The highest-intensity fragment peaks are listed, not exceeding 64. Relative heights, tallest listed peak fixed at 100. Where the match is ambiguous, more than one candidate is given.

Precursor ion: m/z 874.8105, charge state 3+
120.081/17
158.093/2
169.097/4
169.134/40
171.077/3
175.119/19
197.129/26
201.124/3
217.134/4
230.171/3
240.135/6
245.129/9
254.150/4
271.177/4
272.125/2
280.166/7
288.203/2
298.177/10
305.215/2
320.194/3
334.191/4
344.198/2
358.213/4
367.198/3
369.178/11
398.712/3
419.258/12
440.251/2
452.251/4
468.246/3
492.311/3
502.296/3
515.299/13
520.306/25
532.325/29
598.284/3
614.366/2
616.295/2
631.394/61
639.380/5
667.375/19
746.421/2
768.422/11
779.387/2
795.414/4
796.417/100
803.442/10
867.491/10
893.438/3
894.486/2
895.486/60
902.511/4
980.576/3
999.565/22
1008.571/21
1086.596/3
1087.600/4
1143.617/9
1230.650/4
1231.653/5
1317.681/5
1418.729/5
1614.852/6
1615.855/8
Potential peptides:
1. [TMTpro]-NTFEVIPVTSSGSPVGDVPFIR | 0.99
Modified residues: a TMTpro tag on the N-terminus
Elemental formula: C113[13C]7H189N27[15N]2O36
Theoretical neutral mass: 2621.4026 Da
Matched intensity: 93%
Bond coverage: 19 of 21
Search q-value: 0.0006
Protein match: Disco-interacting protein 2 homolog B (Dip2b, A0ABK0M0J6)
Location: 769-790
Annotation: 120.081 -> imm. F; 158.093 -> y1-NH3; 169.134 -> int. PV-CO; 175.119 -> y1; 197.129 -> int. PV; 201.124 -> int. VT; 217.134 -> int. PF-CO; 245.129 -> int. PF; 254.150 -> int. PVG; 271.177 -> y2-NH3; 272.125 -> int. VGD; 280.166 -> int. PVT-H2O; 288.203 -> y2; 298.177 -> int. PVT; 305.215 -> cleaved tag; 344.198 -> int. VPF; 358.213 -> int. PFI; 369.178 -> int. PVGD; 419.258 -> b1; 468.246 -> int. PVGDV; 492.311 -> a2; 502.296 -> b2-H2O; 515.299 -> y4-NH3; 520.306 -> b2; 532.325 -> y4; 614.366 -> y5-NH3; 631.394 -> y5; 639.380 -> a3; 667.375 -> b3; 746.421 -> y6; 768.422 -> a4; 779.387 -> b4-NH3; 796.417 -> b4; 803.442 -> y7; 867.491 -> a5; 895.486 -> b5; 902.511 -> y8; 980.576 -> a6; 999.565 -> y9; 1008.571 -> b6; 1086.596 -> y10; 1087.600 -> y10 isotope; 1143.617 -> y11; 1230.650 -> y12; 1231.653 -> y12 isotope; 1317.681 -> y13; 1418.729 -> y14; 1614.852 -> y16; 1615.855 -> y16 isotope

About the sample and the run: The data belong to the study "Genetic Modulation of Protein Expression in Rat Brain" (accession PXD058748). Origin (species): Rattus norvegicus. Experimental condition: material: whole brain. Protease used: trypsin. Measured on Orbitrap Fusion (HCD).